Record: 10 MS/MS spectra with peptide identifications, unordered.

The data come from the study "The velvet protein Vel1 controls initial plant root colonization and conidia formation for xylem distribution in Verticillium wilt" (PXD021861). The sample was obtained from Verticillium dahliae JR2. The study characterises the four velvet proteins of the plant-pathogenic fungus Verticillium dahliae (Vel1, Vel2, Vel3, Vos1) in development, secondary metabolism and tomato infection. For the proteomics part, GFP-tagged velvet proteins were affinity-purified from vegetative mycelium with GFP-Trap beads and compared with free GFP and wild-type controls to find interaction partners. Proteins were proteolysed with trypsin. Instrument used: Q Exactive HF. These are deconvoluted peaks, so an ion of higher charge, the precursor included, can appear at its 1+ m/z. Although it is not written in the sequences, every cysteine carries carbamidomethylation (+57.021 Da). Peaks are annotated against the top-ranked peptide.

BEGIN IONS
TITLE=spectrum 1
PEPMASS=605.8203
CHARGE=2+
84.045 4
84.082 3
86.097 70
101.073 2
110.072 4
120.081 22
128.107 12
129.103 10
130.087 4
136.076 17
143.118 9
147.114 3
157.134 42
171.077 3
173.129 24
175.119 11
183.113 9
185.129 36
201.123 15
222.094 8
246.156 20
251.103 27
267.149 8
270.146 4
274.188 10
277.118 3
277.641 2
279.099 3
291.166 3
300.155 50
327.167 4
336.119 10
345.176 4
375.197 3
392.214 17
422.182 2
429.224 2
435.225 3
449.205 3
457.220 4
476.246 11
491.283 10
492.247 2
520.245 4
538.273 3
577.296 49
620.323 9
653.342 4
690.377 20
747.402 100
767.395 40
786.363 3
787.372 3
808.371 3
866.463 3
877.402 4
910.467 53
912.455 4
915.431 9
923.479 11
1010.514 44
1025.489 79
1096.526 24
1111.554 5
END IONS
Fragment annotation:
mz,ion
147.114,y(1) +K
291.166,y(3) +GS
392.214,y(4) +T
491.283,y(5) +V
620.323,y(6) +E
767.395,y(7) +F
866.463,y(8) +V
923.479,y(9) +G
1010.514,y(10) +S
1111.554,y(11) +T
201.123,b(2) +VT
345.176,b(4) +SG
129.103,y(1)-18
130.087,y(1)-17
375.197,y(7)-18^2
183.113,b(2)-18
270.146,b(3)-18
327.167,b(4)-18
173.129,a(2)
84.045,imm. E-18
84.082,imm. K-17
120.081,imm. F
Plausible peptides: {"VTSGVFEVTGSK": 0.99}
Modified residues: none | Intensity explained: 25% | Cleavages seen: 10 of 11 | Measured neutral mass: 1209.626 Da | Stretches of unproven order: G10-S11

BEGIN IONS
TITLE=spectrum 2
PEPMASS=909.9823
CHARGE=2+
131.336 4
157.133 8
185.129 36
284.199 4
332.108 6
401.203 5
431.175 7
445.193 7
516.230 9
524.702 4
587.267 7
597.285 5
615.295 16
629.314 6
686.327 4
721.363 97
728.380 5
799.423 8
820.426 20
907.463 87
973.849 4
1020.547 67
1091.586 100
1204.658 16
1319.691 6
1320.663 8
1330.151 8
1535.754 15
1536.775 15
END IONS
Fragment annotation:
mz,ion
721.363,y(7)
820.426,y(8) +V
907.463,y(9) +S
1020.547,y(10) +I
1091.586,y(11) +A
1204.658,y(12) +I
1319.691,y(13) +D
1535.754,y(15) +DT
185.129,b(2) +AL
284.199,b(3) +V
615.295,b(6) +DTD
728.380,b(7) +I
799.423,b(8) +A
597.285,b(6)-18
157.133,a(2)
332.108,DTD internal
401.203,TDIA internal
431.175,VDTD internal
445.193,DTDI internal
Plausible peptides: {"ALVDTDIAISVPAGTYGR": 0.99}
Modified residues: none | Intensity explained: 88% | Cleavages seen: 9 of 17 | Measured neutral mass: 1817.950 Da | Stretches of unproven order: A1-L2, D4-T5, P12-R18

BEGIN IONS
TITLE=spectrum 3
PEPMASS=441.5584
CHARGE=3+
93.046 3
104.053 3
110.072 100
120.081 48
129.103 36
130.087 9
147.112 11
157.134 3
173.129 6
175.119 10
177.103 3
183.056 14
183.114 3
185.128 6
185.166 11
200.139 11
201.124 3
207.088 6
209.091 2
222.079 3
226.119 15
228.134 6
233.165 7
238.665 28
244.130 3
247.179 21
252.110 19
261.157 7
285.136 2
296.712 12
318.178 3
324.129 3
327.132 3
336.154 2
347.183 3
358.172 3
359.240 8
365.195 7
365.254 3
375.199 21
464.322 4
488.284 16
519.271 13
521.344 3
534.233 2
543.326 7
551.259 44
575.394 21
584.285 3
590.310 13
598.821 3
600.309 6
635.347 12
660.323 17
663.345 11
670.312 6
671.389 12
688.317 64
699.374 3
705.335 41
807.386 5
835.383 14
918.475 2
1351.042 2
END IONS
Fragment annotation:
mz,ion
147.112,y(1) +K
261.157,y(2) +N
318.178,y(3) +G
375.199,y(4) +G
488.284,y(5) +I
635.347,y(6) +F
252.110,b(2) +HN
365.195,b(3) +I
551.259,b(5) +AD
688.317,b(6) +H
835.383,b(7) +F
129.103,y(1)-18
130.087,y(1)-17
244.130,y(2)-17
358.172,y(4)-17
347.183,b(3)-18
534.233,b(5)-17
670.312,b(6)-18
660.323,a(6)
807.386,a(7)
157.134,IA-28 internal
185.128,IA internal
200.139,NI-28 internal
228.134,NI internal
285.136,HF internal
324.129,ADH internal
110.072,imm. H
120.081,imm. F
Plausible peptides: {"HNIADHFIGGNK": 0.99}
Modified residues: none | Intensity explained: 61% | Cleavages seen: 9 of 11 | Measured neutral mass: 1321.653 Da | Stretches of unproven order: H1-N2, A4-D5

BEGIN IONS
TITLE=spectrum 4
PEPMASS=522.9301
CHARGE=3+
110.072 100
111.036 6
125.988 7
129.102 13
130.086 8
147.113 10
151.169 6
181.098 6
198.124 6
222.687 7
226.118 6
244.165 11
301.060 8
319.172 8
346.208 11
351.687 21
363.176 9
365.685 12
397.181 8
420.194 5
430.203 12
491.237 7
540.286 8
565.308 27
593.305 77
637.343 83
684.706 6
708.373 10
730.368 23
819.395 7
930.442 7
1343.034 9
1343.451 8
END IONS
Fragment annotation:
mz,ion
147.113,y(1) +K
346.208,y(4) +AGA
540.286,y(6) +GH
637.343,y(7) +P
319.172,y(7)^2
708.373,y(8) +A
397.181,b(3) +(pyro)-QER
593.305,b(5) +PV
730.368,b(6) +H
365.685,b(6)^2
430.203,b(7)^2 +E
930.442,b(8) +A
129.102,y(1)-18
130.086,y(1)-17
819.395,y(9)-18
565.308,a(5)
226.118,APG internal
363.176,APGH internal
491.237,PGHAGA internal
110.072,imm. H
Plausible peptides: {"(pyro)-QERPVHEAPGHAGAK": 0.99}
Modified residues: cyclisation to pyroglutamate on the N-terminus | Intensity explained: 81% | Cleavages seen: 8 of 14 | Measured neutral mass: 1565.768 Da | Stretches of unproven order: Q1-R3, P4-V5, G10-H11, A12-A14

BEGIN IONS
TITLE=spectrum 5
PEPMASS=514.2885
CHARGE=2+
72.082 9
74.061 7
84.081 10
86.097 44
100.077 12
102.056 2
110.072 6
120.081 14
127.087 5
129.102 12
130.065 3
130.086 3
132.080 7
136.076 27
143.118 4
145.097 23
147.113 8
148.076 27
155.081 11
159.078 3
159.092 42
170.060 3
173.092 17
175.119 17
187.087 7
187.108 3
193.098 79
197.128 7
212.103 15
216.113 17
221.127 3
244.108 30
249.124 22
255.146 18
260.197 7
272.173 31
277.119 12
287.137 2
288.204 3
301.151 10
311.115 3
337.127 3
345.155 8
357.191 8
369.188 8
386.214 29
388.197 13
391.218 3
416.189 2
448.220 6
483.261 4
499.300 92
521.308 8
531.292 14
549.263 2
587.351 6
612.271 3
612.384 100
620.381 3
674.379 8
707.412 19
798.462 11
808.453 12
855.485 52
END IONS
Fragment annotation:
mz,ion
175.119,y(1) +R
272.173,y(2) +P
386.214,y(3) +N
499.300,y(4) +I
612.384,y(5) +L
798.462,y(6) +W
855.485,y(7) +G
173.092,b(2) +AT
416.189,b(4) +GW
255.146,y(2)-17
369.188,y(3)-17
391.218,y(6)-17^2
155.081,b(2)-18
212.103,b(3)-18
145.097,a(2)
388.197,a(4)
159.078,TG internal
216.113,GW-28 internal
244.108,GW internal
345.155,TGW internal
357.191,GWL internal
74.061,imm. T
86.097,imm. L/I
159.092,imm. W
Plausible peptides: {"ATGWLINPR": 0.99}
Modified residues: none | Intensity explained: 60% | Cleavages seen: 7 of 8 | Measured neutral mass: 1026.562 Da | Stretches of unproven order: A1-T2

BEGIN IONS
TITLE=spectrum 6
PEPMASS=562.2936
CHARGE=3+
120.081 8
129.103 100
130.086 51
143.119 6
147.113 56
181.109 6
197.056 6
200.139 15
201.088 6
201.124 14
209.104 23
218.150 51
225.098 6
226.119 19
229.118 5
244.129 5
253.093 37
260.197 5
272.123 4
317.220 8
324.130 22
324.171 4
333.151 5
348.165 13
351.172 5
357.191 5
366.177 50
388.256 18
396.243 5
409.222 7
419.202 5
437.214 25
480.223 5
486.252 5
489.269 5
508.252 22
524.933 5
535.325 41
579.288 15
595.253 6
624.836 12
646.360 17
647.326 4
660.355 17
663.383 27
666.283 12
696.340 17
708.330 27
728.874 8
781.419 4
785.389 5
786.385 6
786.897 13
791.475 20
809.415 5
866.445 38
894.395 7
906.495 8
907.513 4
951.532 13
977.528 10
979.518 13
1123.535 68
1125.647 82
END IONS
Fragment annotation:
mz,ion
147.113,y(1) +K
218.150,y(2) +A
388.256,y(4) +GI
535.325,y(5) +F
663.383,y(6) +Q
791.475,y(7) +K
396.243,y(7)^2
906.495,y(8) +D
977.528,y(9) +A
489.269,y(9)^2
624.836,y(12)^2 +AAE
660.355,y(13)^2 +A
728.874,y(14)^2 +H
486.252,y(14)^3
786.385,y(15)^2 +D
229.118,b(2) +ID
366.177,b(3) +H
437.214,b(4) +A
508.252,b(5) +A
579.288,b(6) +A
708.330,b(7) +E
894.395,b(9) +AD
129.103,y(1)-18
130.086,y(1)-17
200.139,y(2)-18
646.360,y(6)-17
348.165,b(3)-18
419.202,b(4)-18
201.124,a(2)
409.222,a(4)
181.109,HA-28 internal
201.088,AE internal
209.104,HA internal
225.098,DH-28 internal
244.129,DK internal
253.093,DH internal
272.123,AAE internal
324.130,DHA internal
120.081,imm. F
Plausible peptides: {"IDHAAAEADKQFGIAK": 0.99}
Modified residues: none | Intensity explained: 68% | Cleavages seen: 14 of 15 | Measured neutral mass: 1683.859 Da | Stretches of unproven order: G13-I14

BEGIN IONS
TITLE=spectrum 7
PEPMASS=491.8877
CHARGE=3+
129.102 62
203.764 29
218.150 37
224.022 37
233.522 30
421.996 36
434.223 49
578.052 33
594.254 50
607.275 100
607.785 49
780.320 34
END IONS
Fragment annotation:
mz,ion
218.150,y(2) +AK
434.223,y(4) +SE
594.254,y(5) +C
780.320,y(7) +DA
129.102,y(1)-18
Plausible peptides: {"KYSESVDACSEAK": 0.90}
Modified residues: only the fixed ones | Intensity explained: 43% | Cleavages seen: 4 of 12 | Measured neutral mass: 1472.641 Da | Stretches of unproven order: K1-V6, D7-A8, S10-E11, A12-K13

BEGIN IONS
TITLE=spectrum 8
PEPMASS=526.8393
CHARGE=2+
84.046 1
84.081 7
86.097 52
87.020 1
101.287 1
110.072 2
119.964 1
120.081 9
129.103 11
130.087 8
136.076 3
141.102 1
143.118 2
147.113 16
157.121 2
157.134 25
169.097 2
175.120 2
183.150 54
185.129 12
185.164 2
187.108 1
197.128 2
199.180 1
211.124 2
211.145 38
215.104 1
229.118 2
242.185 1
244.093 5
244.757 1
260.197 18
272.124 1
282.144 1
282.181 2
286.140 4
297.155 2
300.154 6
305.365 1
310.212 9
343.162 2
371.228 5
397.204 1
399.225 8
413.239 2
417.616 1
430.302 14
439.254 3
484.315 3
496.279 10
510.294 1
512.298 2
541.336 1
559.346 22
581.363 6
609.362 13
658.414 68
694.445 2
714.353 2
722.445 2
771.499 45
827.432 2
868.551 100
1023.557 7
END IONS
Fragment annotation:
mz,ion
147.113,y(1) +K
260.197,y(2) +L
430.302,y(4) +GI
559.346,y(5) +E
658.414,y(6) +V
771.499,y(7) +L
868.551,y(8) +P
185.129,b(2) +LA
282.181,b(3) +P
129.103,y(1)-18
130.087,y(1)-17
242.185,y(2)-18
541.336,y(5)-18
157.134,a(2)
141.102,AP-28 internal
169.097,AP internal
183.150,PL-28 internal
211.145,PL internal
229.118,VE internal
282.144,EGI-18 internal
286.140,VEG internal
300.154,EGI internal
310.212,PLV internal
399.225,LVEG internal
413.239,EGIL internal
439.254,PLVE internal
496.279,PLVEG internal
609.362,PLVEGI internal
84.046,imm. E-18
84.081,imm. K-17
86.097,imm. L/I
Plausible peptides: {"LAPLVEGILK": 0.99}
Modified residues: none | Intensity explained: 87% | Cleavages seen: 7 of 9 | Measured neutral mass: 1051.664 Da | Stretches of unproven order: L1-A2, G7-I8

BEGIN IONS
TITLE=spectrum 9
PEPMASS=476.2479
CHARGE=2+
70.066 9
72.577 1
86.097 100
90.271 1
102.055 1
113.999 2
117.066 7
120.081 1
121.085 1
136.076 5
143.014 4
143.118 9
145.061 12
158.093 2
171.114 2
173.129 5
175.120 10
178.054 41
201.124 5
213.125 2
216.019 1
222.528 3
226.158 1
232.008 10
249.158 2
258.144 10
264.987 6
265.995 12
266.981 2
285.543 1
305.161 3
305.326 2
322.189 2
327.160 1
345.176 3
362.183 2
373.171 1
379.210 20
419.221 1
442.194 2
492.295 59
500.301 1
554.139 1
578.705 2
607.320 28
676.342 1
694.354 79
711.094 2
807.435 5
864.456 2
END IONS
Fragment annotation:
mz,ion
175.120,y(1) +R
322.189,y(2) +F
379.210,y(3) +G
492.295,y(4) +L
607.320,y(5) +D
694.354,y(6) +S
807.435,y(7) +L
864.456,y(8) +G
145.061,b(2) +SG
258.144,b(3) +L
345.176,b(4) +S
158.093,y(1)-17
305.161,y(2)-17
362.183,y(3)-17
676.342,y(6)-18
442.194,b(5)-18
117.066,a(2)
143.118,GL-28 internal
171.114,GL internal
173.129,LS-28 internal
201.124,LS internal
373.171,GLSD internal
86.097,imm. L/I
120.081,imm. F
Plausible peptides: {"SGLSDLGFR": 0.99}
Modified residues: none | Intensity explained: 76% | Cleavages seen: 8 of 8 | Measured neutral mass: 950.481 Da | Stretches of unproven order: none

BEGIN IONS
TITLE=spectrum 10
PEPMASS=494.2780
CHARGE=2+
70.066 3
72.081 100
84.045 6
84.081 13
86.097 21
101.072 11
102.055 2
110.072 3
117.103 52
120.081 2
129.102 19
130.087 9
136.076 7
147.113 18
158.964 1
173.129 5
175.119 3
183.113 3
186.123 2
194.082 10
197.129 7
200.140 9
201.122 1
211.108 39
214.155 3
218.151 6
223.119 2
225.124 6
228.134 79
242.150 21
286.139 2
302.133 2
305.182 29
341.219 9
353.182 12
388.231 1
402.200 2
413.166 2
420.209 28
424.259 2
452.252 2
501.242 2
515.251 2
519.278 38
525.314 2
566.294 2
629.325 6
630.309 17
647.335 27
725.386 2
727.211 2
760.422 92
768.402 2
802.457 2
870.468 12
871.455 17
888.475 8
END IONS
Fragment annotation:
mz,ion
147.113,y(1) +K
218.151,y(2) +A
305.182,y(3) +S
420.209,y(4) +D
519.278,y(5) +V
647.335,y(6) +Q
760.422,y(7) +L
888.475,y(8) +Q
228.134,b(2) +VQ
341.219,b(3) +L
129.102,y(1)-18
130.087,y(1)-17
201.122,y(2)-17
402.200,y(4)-18
629.325,y(6)-18
630.309,y(6)-17
870.468,y(8)-18
871.455,y(8)-17
211.108,b(2)-17
452.252,b(4)-17
200.140,a(2)
214.155,QL-28 internal
242.150,QL internal
302.133,VDS internal
72.081,imm. V
84.045,imm. Q-17
84.081,imm. K-17
86.097,imm. L/I
101.072,imm. Q
Plausible peptides: {"VQLQVDSAK": 0.99}
Modified residues: none | Intensity explained: 82% | Cleavages seen: 8 of 8 | Measured neutral mass: 986.541 Da | Stretches of unproven order: none